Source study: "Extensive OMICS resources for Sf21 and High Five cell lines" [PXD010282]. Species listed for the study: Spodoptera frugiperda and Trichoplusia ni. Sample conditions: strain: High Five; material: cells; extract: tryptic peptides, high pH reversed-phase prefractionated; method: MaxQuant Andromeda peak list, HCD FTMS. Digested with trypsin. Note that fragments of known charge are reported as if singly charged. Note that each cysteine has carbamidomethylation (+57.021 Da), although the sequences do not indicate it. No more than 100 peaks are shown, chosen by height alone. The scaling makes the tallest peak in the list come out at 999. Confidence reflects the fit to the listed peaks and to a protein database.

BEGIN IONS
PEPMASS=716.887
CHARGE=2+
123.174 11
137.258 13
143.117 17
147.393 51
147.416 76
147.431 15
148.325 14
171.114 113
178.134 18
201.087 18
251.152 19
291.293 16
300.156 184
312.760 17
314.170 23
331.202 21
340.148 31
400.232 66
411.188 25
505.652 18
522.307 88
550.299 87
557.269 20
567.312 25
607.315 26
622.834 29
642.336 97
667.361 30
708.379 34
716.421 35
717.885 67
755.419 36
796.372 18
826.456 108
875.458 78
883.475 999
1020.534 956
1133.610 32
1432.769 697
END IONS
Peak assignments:
y3 +PQR: 400.232
y5 +NQ: 642.336
y6 +L: 755.419
y7 +A: 826.456
y8 +G: 883.475
y9 +H: 1020.534
y10 +L: 1133.610
y10^2+: 567.312
y12^2+ +AE: 667.361
b2 +VA: 171.114
b3 +E: 300.156
b5 +LH: 550.299
b6 +G: 607.315
y11-H2O^2+: 622.834
a2: 143.117
a5: 522.307
precursor-NH3^2+: 708.379
precursor: 1432.769
internal AE: 201.087
internal LH: 251.152
internal AEL: 314.170
Proposed peptide: VAELHGALNQPQR
Confidence: 99%
Next best: none found
Mods: none | Precursor neutral mass: 1431.759 Da